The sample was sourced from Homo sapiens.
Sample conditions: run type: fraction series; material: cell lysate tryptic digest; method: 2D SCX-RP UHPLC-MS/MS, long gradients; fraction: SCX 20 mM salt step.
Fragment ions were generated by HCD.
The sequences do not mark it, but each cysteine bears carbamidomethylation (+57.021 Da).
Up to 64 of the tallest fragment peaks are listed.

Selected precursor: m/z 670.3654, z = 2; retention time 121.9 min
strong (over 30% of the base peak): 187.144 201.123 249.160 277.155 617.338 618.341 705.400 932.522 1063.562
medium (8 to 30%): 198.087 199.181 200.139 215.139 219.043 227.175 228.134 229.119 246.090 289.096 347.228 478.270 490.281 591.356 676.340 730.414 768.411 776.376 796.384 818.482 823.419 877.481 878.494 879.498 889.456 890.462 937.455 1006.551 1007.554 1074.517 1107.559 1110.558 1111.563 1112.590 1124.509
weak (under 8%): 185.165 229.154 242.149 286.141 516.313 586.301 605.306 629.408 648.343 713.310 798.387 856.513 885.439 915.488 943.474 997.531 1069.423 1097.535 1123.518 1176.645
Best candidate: YLMNLNIMTVK
Estimated probability: 99%
Could also be: none close
Mass error: +9.2 ppm
Observed mass: 1338.716 Da
Order not shown by the fragments: T9-K11
Assigned peaks: 347.228 is y3, 478.270 is y4, 591.356 is y5, 705.400 is y6, 818.482 is y7, 932.522 is y8, 1063.562 is y9, 1176.645 is y10, 277.155 is b2, 229.154 is y2-NH3, 915.488 is y8-NH3, 249.160 is a2